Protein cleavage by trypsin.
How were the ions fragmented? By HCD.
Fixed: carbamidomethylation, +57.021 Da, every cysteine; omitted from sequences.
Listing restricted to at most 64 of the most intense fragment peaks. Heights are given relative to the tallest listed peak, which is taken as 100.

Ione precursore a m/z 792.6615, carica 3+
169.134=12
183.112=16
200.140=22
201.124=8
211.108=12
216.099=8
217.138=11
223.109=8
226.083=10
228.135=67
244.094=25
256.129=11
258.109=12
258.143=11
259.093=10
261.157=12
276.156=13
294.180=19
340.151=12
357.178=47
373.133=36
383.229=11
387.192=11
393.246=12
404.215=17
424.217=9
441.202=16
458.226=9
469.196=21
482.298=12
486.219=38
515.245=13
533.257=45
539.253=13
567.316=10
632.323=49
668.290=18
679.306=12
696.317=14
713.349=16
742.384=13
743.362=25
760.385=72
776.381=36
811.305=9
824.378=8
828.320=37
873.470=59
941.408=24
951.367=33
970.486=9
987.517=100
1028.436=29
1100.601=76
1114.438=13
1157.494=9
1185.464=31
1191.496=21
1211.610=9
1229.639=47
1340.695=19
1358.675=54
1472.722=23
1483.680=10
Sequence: KEDFSNDDYAYSLCEDNYK
Match probability: 99%
Chemical formula: C102H142N24O40S | Calculated mass: 2374.9536 Da | Error: +3.8 ppm | Explained intensity: 17% | Bond coverage: 10 of 18 | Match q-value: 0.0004 | Observed mass: 2374.963 Da | Order not fixed by the main ion series: K1-E2, D3-D8, N17-K19
Interpreted peaks: b2 (258.14), y3 (424.22), y4 (539.25), y5 (668.29), y6-17 (811.31), y6 (828.32), y7 (941.41), b8 (951.37), y8 (1028.44), b9 (1114.44), b10 (1185.46), y9 (1191.50)
Probable co-eluting peptide: INEELNIQVEQEK, charge 2, m/z 793.41; its peaks: b2 (228.14), y2 (276.16), b3 (357.18), y3 (404.22), b4 (486.22), y4 (533.26), y5 (632.32), b6 (713.35), y6 (760.39), y7 (873.47), y8 (987.52), y9 (1100.60), y10 (1229.64), y11 (1358.68), y12 (1472.72)